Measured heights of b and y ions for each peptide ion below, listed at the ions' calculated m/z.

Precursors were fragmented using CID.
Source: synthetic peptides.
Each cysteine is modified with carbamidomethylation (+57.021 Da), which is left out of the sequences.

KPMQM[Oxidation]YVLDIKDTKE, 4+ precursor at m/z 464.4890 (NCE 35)
138.581	1	y2++
148.060	24	y1
179.101	1	b3++
207.447	2	y5+++
226.155	26	b2
243.131	7	b4++
245.141	8	y6+++
276.155	9	y2
310.666	2	y5++
316.648	25	b5++
321.178	2	y8+++
354.201	7	y9+++
357.195	17	b3
367.208	100	y6++
377.203	14	y3
398.180	26	b6++
408.555	17	y10+++
455.242	69	b11+++
481.264	77	y8++
485.254	15	b4
492.230	2	y4
500.253	16	y12+++
504.256	4	b8++
527.267	3	b13+++
530.798	80	y9++
543.934	23	y13+++
561.770	27	b9++
576.285	17	y14+++
612.330	92	y10++
618.312	4	b10++
620.325	5	y5
632.289	21	b5
682.359	6	b11++
685.847	30	y11++
790.397	1	b13++
795.353	4	b6
815.397	2	y13++
848.436	2	y7
894.421	1	b7
961.520	1	y8

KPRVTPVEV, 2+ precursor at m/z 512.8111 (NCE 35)
226.155	1	b2
247.129	3	y2
291.690	1	b5++
340.216	1	b6++
346.197	1	y3
382.256	1	b3
389.750	10	b7++
400.237	1	y7++
443.250	7	y4
448.764	1	y8++
454.272	100	b8++
481.325	2	b4
544.298	1	y5
582.372	6	b5
643.366	1	y6
679.425	1	b6
778.493	24	b7
799.467	1	y7
896.520	5	y8
907.536	5	b8

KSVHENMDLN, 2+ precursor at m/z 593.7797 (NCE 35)
216.134	1	b2
246.145	8	y2
291.156	1	b5++
315.203	2	b3
348.177	1	b6++
361.172	4	y3
413.697	2	b7++
452.262	14	b4
471.211	45	b8++
486.216	2	y8++
492.212	3	y4
527.753	100	b9++
581.304	10	b5
606.255	3	y5
695.347	5	b6
735.298	6	y6
826.388	12	b7
872.357	9	y7
941.415	28	b8
971.425	2	y8
1054.499	25	b9
1058.457	5	y9

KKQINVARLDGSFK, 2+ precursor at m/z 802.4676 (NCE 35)
257.197	2	b2
294.181	2	y2
381.213	2	y3
385.256	3	b3
438.235	29	y4
447.246	1	y8++
498.340	3	b4
526.340	1	b9++
553.262	5	y5
553.801	1	y10++
583.854	12	b10++
610.343	1	y11++
612.365	3	b11++
612.383	3	b5
655.881	10	b12++
666.346	8	y6
674.373	19	y12++
711.451	9	b6
729.415	48	b13++
738.420	100	y13++
782.488	5	b7
822.447	5	y7
893.484	10	y8
938.589	7	b8
992.552	5	y9
1051.673	5	b9
1106.595	16	y10
1166.700	52	b10
1219.679	14	y11
1223.722	3	b11
1310.754	2	b12
1347.738	11	y12
1457.822	2	b13
1475.833	2	y13

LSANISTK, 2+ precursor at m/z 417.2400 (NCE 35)
147.113	1	y1
201.123	27	b2
248.160	3	y2
272.160	1	b3
317.182	2	y6++
335.193	13	y3
360.698	1	y7++
386.203	3	b4
448.277	4	y4
499.287	5	b5
562.320	12	y5
586.320	1	b6
633.357	100	y6
687.367	1	b7
720.389	45	y7

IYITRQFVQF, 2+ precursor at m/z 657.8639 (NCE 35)
277.155	26	b2
294.145	20	y2
324.197	1	b5++
388.227	1	b6++
390.239	3	b3
393.213	8	y3
412.724	1	y6++
461.761	2	b7++
463.248	1	y7++
491.286	2	b4
511.295	12	b8++
519.790	13	y8++
540.282	5	y4
575.324	100	b9++
601.322	3	y9++
647.388	7	b5
668.340	3	y5
775.446	11	b6
824.441	5	y6
922.515	24	b7
925.489	12	y7
1021.583	75	b8
1038.573	16	y8
1149.641	4	b9
1201.636	1	y9

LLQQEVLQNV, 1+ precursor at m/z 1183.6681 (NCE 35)
355.234	1	b3
360.188	1	y3
473.272	1	y4
483.293	4	b4
572.340	3	y5
612.335	13	b5
701.383	4	y6
711.404	66	b6
824.488	78	b7
829.441	6	y7
952.546	100	b8
957.500	10	y8
1066.589	72	b9
1070.584	1	y9

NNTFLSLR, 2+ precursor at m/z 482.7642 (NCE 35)
175.119	6	y1
229.093	57	b2
244.663	1	y4++
288.203	11	y2
318.197	1	y5++
330.141	27	b3
368.721	2	y6++
375.235	52	y3
425.743	12	y7++
477.209	4	b4
488.319	43	y4
590.293	19	b5
635.388	99	y5
677.325	4	b6
736.435	100	y6
790.409	2	b7
850.478	2	y7

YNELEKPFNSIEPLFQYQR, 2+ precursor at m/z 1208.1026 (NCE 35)
407.156	2	b3
466.241	1	y3
520.240	2	b4
568.275	1	b9++
594.299	3	y4
597.319	1	y9++
611.791	1	b10++
649.283	5	b5
668.333	1	b11++
697.857	1	y11++
732.854	1	b12++
741.368	4	y5
777.378	4	b6
781.380	1	b13++
819.917	1	y13++
854.452	1	y6
883.965	13	y14++
911.457	1	b15++
948.486	3	y15++
951.505	40	y7
975.486	1	b16++
1005.028	6	y16++
1021.499	2	b8
1057.017	1	b17++
1069.549	3	y17++
1080.547	15	y8
1126.571	1	y18++
1135.542	4	b9
1193.631	6	y9
1222.574	1	b10
1280.663	9	y10
1335.658	3	b11
1394.706	9	y11
1464.701	14	b12
1541.775	4	y12
1561.753	1	b13
1638.828	100	y13
1674.837	2	b14
1766.922	9	y14
1821.906	3	b15
1895.965	3	y15
1949.964	2	b16